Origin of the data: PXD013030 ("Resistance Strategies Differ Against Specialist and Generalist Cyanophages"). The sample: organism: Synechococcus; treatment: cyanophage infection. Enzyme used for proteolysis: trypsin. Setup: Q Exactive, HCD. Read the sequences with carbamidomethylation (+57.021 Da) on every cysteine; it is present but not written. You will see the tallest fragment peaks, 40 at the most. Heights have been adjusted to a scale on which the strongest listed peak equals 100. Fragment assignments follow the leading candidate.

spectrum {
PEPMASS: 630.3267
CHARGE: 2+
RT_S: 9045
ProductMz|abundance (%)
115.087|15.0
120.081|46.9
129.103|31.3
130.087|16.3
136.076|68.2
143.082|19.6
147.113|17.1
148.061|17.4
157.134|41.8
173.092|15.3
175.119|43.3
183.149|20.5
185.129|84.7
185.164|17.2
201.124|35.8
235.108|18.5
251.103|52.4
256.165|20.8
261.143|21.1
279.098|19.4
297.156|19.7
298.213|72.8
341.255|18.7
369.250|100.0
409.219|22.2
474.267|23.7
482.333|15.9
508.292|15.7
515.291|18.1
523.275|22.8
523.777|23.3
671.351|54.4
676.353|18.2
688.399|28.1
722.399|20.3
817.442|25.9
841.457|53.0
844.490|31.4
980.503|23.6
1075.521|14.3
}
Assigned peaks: immonium F at 120.08 | immonium Y at 136.08 | a2 at 157.13 | y1 at 175.12 | b2 at 185.13 | y3 at 409.22 | y4 at 508.29 | y5 at 671.35 | y7 at 841.46 | y9 at 1075.52
Call: LASM(+15.99)GIYVFSR
Match probability: 99%
Alternative assignments: none found
Modifications: oxidation on M4; Molecular formula: C57H90N14O16S; Error: +0.7 ppm; Matched intensity: 36%; Backbone bonds with an ion: 6 of 10; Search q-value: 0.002; Precursor neutral mass: 1258.639 Da; Specificity: one end was not made by the enzyme; Stretches of unproven order: L1-A2, S3-M4, G5-I6, F9-S10